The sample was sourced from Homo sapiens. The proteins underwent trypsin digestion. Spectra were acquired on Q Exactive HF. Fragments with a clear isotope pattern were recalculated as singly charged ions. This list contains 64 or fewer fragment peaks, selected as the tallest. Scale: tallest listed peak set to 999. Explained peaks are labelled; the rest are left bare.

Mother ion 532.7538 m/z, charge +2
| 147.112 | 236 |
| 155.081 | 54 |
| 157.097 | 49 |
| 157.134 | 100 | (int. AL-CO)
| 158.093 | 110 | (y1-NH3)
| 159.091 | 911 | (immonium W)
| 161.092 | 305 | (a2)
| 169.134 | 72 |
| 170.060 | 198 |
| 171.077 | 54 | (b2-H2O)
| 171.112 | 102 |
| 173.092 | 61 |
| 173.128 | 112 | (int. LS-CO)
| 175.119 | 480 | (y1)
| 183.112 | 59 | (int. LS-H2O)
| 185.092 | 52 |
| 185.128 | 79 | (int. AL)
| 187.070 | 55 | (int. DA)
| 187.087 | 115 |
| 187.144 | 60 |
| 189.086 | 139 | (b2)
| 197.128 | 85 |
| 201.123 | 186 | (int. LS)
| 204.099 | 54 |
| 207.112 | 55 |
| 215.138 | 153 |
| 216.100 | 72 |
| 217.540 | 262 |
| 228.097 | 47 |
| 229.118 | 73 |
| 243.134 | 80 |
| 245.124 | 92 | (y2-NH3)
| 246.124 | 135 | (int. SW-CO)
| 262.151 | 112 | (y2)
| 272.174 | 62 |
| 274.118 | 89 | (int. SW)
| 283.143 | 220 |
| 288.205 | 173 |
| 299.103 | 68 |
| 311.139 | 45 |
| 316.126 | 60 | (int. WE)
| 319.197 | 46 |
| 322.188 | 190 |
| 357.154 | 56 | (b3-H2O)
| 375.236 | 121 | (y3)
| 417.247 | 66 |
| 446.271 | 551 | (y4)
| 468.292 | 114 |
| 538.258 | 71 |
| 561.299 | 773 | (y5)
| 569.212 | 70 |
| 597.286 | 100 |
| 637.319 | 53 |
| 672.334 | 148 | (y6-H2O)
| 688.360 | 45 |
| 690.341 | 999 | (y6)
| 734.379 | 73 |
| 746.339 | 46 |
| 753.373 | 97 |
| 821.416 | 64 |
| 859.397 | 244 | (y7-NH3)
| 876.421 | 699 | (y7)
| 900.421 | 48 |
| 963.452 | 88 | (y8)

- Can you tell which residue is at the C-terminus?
  That is arginine (R).

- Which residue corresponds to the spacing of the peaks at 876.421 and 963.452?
  Gap of 87.031 observed, consistent with residue mass 87.032 for serine (S).

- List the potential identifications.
  TSWEDALSR
P(correct): 0.99

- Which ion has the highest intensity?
  The signal at m/z 690.341 corresponds to y6, namely the last 6 residues (EDALSR), charge 1+.